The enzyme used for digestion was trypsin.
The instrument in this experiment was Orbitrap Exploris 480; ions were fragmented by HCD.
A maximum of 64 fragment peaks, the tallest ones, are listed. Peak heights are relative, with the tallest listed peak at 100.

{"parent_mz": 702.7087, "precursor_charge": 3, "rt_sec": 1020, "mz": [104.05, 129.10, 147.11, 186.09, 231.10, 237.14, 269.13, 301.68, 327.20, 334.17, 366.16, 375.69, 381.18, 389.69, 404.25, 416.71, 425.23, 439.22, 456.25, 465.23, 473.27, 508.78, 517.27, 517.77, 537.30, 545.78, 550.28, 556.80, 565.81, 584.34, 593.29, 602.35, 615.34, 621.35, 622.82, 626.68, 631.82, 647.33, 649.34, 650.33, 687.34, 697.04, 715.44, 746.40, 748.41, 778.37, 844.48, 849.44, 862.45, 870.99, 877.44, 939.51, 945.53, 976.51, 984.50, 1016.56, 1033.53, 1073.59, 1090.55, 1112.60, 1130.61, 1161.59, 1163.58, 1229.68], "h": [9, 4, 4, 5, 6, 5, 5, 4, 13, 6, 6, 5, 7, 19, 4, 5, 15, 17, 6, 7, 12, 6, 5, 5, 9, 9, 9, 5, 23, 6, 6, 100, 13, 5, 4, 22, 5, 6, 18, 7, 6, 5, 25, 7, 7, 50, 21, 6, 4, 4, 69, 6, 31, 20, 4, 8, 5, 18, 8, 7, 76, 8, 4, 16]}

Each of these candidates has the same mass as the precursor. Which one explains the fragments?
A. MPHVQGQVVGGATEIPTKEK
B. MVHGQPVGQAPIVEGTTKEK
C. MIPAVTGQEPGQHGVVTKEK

A (MPHVQGQVVGGATEIPTKEK). Matched b and y ions per candidate: 32 for A, 2 for B and 2 for C.

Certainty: firm, 99%
Annotation: 104.05: imm(M), 129.10: y1-H2O+, 147.11: y1+, 186.09: internal-QG, 231.10: internal-TE, 237.14: internal-HV, 301.68: y5++, 327.20: internal-QVV, 366.16: b3+, 381.18: b7-NH3++, 389.69: b7++, 404.25: y3+, 439.22: b8++, 456.25: internal-PTKE, 465.23: b4+, 473.27: y8++, 508.78: y9++, 517.27: b10++, 517.77: b10++ M+1, 537.30: y10++, 545.78: b11++, 556.80: y11-H2O++, 565.81: y11++, 584.34: y5-H2O+, 593.29: b5+, 602.35: y5+, 615.34: y12++, 622.82: b13-H2O++, 626.68: y18+++, 631.82: b13++, 647.33: internal-PHVQGQ, 687.34: b14-H2O++, 697.04: precursor-NH3+++, 715.44: y6+, 748.41: y15-H2O++, 778.37: b7+, 844.48: y7+, 849.44: a8+, 870.99: y17++, 877.44: b8+, 939.51: y18++, 945.53: y8+, 976.51: b9+, 1016.56: y9+, 1033.53: b10+, 1073.59: y10+, 1090.55: b11+, 1112.60: y11-H2O+, 1130.61: y11+, 1161.59: b12+, 1229.68: y12+